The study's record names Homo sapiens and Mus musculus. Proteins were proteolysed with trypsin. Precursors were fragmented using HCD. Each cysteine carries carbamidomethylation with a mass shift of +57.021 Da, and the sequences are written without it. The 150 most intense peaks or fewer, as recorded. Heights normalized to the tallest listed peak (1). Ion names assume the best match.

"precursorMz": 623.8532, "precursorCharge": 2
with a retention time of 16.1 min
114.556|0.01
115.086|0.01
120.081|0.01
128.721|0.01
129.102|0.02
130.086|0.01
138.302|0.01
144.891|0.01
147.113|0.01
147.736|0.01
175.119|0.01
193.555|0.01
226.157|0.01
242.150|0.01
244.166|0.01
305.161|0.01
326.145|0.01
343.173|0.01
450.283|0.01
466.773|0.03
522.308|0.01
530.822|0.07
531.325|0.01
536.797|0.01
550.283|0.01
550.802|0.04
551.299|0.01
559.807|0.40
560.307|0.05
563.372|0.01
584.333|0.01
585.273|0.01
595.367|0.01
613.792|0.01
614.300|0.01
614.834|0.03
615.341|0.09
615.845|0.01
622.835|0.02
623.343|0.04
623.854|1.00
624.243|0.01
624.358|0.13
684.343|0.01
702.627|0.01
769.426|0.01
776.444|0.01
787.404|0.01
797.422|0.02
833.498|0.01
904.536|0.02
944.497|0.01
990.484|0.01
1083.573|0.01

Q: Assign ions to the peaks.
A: y1 +K (147.113) | y3 +FR (450.283) | y4 +I (563.372) | y7 +GNV (833.498) | y8 +A (904.536) | y9^2 +R (530.822) | b3 +ADR (343.173) | b6 +AGN (585.273) | b7 +V (684.343) | b8 +I (797.422) | b9 +F (944.497) | b10^2 +R (550.802) | y1-H2O (129.102) | y1-NH3 (130.086) | y9-NH3^2 (522.308) | b3-NH3 (326.145) | b10-NH3 (1083.573) | p-NH3^2 (615.341) | p^2 (623.854) | imm F (120.081) | y9^2 13C (531.325) | b10^2 13C (551.299) | p-NH3^2 13C (615.845) | p^2 13C (624.358)

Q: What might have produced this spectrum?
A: ADRAGNVIFRK, high, 99%